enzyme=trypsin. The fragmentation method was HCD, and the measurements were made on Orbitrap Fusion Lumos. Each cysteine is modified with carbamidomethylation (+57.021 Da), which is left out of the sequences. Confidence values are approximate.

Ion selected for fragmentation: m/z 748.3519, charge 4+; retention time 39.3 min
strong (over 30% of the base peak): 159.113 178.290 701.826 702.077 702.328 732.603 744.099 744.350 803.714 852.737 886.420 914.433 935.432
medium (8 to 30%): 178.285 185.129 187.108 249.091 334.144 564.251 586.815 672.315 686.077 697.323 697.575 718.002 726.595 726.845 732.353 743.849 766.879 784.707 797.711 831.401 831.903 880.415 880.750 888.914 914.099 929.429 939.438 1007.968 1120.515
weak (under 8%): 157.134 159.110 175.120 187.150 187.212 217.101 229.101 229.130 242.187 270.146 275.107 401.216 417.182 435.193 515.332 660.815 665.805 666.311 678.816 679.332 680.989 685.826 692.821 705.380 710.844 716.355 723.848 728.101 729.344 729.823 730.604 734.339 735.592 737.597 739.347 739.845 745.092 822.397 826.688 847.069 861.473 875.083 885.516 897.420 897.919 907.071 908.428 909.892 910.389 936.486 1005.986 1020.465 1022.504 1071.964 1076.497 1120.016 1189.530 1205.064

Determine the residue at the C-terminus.
Arginine, symbol R.

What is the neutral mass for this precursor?
Mass (neutral) 2989.378 Da, computed as (m/z − 1.00728) × 4.

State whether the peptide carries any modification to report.
Yes, the peptide is modified: oxidation on M3.

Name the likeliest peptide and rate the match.
  SVM[+15.9949]TFGISHHTDETGSDAWREDGLVAR [99%]

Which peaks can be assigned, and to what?
y1 +R	175.120
y5	515.332
y10 2+	586.815
y13 2+ +GSD	716.355
y14 2+ +T	766.879
y15 2+ +E	831.401
y16 2+ +D	888.914
y17 2+ +T	939.438
y18 2+ +H	1007.968
y18 3+	672.315
y19 2+ +H	1076.497
y19 3+	718.002
y20 2+ +S	1120.016
y21 3+ +I	784.707
y22 2+ +G	1205.064
y22 3+	803.714
y23 3+ +F	852.737
y24 3+ +T	886.420
y25 3+ +M[+15.9949]	935.432
y25 4+	701.826
y26 4+ +V	726.595
b2 +SV	187.108
b3 +M[+15.9949]	334.144
b4 +T	435.193
b13 2+	729.823
b17 2+	909.892
y2-NH3	229.130
y12-NH3 2+	679.332
y15-H2O 2+	822.397
b3-CH4SO	270.146
b4-H2O	417.182
b5-H2O	564.251
a2	159.113
precursor-CH4SO 4+	732.353
precursor-H2O 4+	743.849
precursor-NH3 4+	744.099
internal M[+15.9949]T	249.091
y25 4+ M+1	702.077
y25 4+ M+2	702.328
y26 4+ M+1	726.845
precursor-CH4SO 4+ M+1	732.603
precursor-NH3 4+ M+1	744.350
y15 2+ M+1	831.903
b17 2+ M+1	910.389
y20 2+ M+1	1120.515